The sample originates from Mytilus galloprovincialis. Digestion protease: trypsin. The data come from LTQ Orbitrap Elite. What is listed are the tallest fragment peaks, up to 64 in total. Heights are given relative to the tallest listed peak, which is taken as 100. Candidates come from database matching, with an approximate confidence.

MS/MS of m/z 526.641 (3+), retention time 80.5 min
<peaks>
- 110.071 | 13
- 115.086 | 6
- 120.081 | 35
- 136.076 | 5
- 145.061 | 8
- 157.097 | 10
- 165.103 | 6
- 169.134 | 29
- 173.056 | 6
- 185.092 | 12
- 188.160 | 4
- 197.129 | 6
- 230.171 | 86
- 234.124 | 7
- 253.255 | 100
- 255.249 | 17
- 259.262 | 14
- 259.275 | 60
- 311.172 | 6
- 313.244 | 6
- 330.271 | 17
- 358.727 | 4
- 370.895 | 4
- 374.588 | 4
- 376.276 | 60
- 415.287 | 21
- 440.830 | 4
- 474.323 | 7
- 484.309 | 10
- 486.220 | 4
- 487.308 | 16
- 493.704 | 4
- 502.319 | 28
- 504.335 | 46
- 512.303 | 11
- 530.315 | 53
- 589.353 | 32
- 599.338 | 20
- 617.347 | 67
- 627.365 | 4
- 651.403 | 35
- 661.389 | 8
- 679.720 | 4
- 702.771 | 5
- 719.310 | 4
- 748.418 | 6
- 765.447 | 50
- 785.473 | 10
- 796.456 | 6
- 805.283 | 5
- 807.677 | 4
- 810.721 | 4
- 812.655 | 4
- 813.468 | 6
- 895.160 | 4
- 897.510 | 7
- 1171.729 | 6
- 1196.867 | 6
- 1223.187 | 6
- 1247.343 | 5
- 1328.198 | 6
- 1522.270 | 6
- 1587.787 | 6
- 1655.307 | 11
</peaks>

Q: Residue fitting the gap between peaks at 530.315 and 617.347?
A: Measured gap 87.032 versus residue mass 87.032: a match to serine (S).

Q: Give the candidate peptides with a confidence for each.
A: DGK(tmt)SPVNFQK(tmt), almost certain

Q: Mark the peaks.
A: y_1 at 376.276 | y_2 at 504.335 | y_3 at 651.403 | y_4 at 765.447 | b_2 at 173.056 | b_3 at 530.315 | b_4 at 617.347 | b_6 at 813.468 | y_2-NH3 at 487.308 | y_4-NH3 at 748.418 | b_3-H2O at 512.303 | b_4-H2O at 599.338 | a_2 at 145.061 | a_3 at 502.319 | a_4 at 589.353 | a_6 at 785.473 | int(SP-CO) at 157.097 | int(PV-CO) at 169.134 | int(SP) at 185.092 | int(PV) at 197.129 | int(PVN) at 311.172 | int(GK(tmt)) at 415.287 | imm(F) at 120.081 | cleaved tag at 230.171

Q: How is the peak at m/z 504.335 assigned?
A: m/z 504.335 is identified as y_2, representing the last 2 residues (QK), charge 1+.

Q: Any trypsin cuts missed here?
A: Count: 1. Location: after K3.

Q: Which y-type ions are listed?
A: y1, y2, y3 and y4.